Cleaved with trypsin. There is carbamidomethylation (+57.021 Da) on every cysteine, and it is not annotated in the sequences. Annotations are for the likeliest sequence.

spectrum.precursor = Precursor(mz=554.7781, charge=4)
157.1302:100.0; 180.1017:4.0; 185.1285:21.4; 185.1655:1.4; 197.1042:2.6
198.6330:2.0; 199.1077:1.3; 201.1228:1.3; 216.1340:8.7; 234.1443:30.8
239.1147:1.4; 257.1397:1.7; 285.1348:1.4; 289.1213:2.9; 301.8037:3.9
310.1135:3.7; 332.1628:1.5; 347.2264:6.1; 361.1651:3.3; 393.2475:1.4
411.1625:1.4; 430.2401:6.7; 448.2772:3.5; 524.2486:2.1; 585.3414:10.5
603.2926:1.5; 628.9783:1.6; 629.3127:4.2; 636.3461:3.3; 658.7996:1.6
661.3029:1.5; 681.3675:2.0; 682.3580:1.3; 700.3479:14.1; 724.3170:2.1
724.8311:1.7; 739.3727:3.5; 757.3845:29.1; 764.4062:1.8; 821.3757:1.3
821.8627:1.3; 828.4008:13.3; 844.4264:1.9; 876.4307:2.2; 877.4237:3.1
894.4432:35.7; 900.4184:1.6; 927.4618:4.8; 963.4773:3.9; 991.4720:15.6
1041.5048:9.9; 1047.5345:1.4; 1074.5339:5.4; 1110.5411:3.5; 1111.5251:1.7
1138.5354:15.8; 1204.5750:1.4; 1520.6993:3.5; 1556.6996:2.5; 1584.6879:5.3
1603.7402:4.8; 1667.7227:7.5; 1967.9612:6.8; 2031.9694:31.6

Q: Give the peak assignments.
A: 234.14 y2 | 347.23 y3 | 448.28 y4 | 585.34 y5 | 757.38 y7 | 894.44 y8 | 1041.50 y9 | 1204.58 y10 | 628.98 y16+++ | 2031.97 y17 | 185.13 b2 | 332.16 b3 | 216.13 y2-H2O | 682.36 y6-H2O | 739.37 y7-H2O | 876.43 y8-H2O | 877.42 y8-NH3 | 1967.96 y17-CH4SO | 201.12 int LS | 239.11 int HT | 257.14 int FH-CO | 285.13 int FH | 310.11 int HGD | 361.17 int M[+15.9949]GR | 411.16 int GDHT

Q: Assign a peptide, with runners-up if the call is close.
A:
1. AIM[+15.9949]GRPLEQYFHGDHTLSK 99%